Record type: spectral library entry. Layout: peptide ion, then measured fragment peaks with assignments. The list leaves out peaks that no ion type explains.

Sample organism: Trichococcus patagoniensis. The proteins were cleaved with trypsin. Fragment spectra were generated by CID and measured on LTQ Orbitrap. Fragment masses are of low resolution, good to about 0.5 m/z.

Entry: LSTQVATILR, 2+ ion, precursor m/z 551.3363
288.28 ... 8 (y2+)
401.08 ... 9 (y3+)
430.03 ... 5 (b4+)
442.31 ... 100 (y8-H2O++)
451.18 ... 24 (y8++)
502.47 ... 16 (y4+)
511.08 ... 7 (b5-H2O+)
529.32 ... 14 (b5+)
542.27 ... 21 (precursor-H2O++)
573.45 ... 47 (y5+)
600.21 ... 6 (b6+)
672.33 ... 19 (y6+)
701.17 ... 6 (b7+)
796.32 ... 4 (b8-H2O+)
800.39 ... 8 (y7+)
901.58 ... 8 (y8+)
909.31 ... 4 (b9-H2O+)
927.40 ... 5 (b9+)
Confidence: confident, 99%

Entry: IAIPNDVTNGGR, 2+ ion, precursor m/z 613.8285
298.04 ... 3 (b3+)
367.26 ... 3 (a4+)
465.18 ... 100 (y9++)
504.11 ... 5 (y5+)
521.62 ... 42 (y10++)
718.37 ... 4 (y7+)
929.33 ... 95 (y9+)
930.46 ... 4 (y9+ M+1)
Confidence: confident, 99%